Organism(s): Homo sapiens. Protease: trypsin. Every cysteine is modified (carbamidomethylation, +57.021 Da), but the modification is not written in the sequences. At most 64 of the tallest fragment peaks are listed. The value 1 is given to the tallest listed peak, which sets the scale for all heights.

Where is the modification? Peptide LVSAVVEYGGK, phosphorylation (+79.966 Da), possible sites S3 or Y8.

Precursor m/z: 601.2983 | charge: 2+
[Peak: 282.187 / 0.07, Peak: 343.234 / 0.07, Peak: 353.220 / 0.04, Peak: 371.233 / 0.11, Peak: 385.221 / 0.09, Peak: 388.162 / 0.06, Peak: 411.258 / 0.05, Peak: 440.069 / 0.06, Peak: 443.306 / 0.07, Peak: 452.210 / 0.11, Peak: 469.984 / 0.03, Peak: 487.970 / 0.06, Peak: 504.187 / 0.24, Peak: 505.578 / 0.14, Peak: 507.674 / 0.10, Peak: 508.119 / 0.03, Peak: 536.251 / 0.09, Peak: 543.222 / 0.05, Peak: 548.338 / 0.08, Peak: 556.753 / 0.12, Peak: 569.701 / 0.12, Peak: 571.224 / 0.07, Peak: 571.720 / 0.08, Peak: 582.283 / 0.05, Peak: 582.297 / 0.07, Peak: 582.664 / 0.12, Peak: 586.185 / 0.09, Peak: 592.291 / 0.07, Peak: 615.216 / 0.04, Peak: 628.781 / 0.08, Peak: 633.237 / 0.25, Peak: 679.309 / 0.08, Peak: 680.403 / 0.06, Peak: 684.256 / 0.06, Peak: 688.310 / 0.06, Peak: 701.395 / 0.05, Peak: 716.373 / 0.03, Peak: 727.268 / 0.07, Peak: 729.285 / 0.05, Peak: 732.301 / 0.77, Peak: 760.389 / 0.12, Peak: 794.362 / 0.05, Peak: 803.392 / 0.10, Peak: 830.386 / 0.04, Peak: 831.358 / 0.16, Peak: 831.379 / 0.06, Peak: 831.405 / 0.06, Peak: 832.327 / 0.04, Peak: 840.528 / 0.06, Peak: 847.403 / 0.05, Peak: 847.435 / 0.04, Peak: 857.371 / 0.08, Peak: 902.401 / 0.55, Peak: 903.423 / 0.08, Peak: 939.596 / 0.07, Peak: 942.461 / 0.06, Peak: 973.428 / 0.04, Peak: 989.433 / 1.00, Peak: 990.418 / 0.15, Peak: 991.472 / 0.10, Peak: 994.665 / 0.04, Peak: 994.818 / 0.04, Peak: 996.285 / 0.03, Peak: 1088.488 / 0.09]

Result: site Y8, LVSAVVEY[+79.9663]GGK. The signal assigned to y5 at 633.237, y6 at 732.301 and y8 at 902.401 is compatible with Y8 and not with S3.

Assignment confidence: 0.99
Identified fragments:
ion	m/z
a4	343.234
b4-H2O	353.220
b4	371.233
y4	504.187
y10-NH3++	536.251
precursor-H2O++	592.291
y5-H2O	615.216
y5	633.237
b7-H2O	680.403
y6	732.301
y7	831.358
y8	902.401
y9	989.433
y10	1088.488